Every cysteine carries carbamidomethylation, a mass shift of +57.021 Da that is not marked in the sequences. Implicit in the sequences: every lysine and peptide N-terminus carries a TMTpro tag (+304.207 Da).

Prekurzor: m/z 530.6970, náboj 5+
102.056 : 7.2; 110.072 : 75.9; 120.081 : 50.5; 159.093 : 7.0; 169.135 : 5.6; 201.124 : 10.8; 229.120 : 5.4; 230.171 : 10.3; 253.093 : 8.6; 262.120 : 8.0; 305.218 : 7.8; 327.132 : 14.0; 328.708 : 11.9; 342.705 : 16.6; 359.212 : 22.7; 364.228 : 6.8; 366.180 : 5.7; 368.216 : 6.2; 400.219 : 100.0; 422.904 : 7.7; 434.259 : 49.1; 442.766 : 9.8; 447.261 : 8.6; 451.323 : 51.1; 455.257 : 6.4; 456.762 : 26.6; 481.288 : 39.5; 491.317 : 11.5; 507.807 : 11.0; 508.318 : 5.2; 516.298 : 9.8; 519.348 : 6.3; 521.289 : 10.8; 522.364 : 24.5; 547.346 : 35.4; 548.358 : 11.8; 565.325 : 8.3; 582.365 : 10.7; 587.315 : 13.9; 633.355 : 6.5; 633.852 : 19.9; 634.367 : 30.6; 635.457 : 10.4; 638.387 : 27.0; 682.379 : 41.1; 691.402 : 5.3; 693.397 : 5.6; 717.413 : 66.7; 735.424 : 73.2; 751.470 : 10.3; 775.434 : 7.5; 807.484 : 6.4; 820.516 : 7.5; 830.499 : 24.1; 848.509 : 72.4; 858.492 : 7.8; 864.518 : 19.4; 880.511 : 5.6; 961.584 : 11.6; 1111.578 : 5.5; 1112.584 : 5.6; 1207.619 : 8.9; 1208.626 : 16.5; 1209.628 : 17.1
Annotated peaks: y1 +K (451.323); y5 2+ (507.807); y6 2+ +D (565.325); y7 2+ +H (633.852); y7 3+ (422.904); y8 2+ +P (682.379); y8 3+ (455.257); b1 +E (434.259); b2 +L (547.346); b3 2+ +H (342.705); b4 2+ +D (400.219); b5 2+ +L (456.762); b7 2+ +FN (587.315); b6-H2O 2+ (521.289); a2 (519.348); int(DL-CO) (201.124); int(DL) (229.120); int(HD) (253.093); int(FN) (262.120); int(LHD) (366.180); immonium E (102.056); immonium H (110.072); immonium F (120.081); tag ion (305.218)
Suggested sequence: ELHDLFNLPHDRPYFK
Estimated confidence: very strong, 99%
Could also be: none
Formula: C112[13C]14H187N27[15N]4O31
Calculated monoisotopic mass: 2648.4360 Da
Cleavages seen: 11 of 15
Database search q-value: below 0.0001
Protein match: Ufm1-specific protease 2 (Ufsp2, Q99K23)
Residues: 221-236
Taxon: Mus musculus
Measured neutral mass: 2648.449 Da

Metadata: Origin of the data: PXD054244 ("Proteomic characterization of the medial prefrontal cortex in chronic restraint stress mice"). The sample was prepared from Mus musculus. Conditions of this sample: material: medial prefrontal cortex. Enzymatic digestion was performed using trypsin. The instrument used was Orbitrap Fusion Lumos.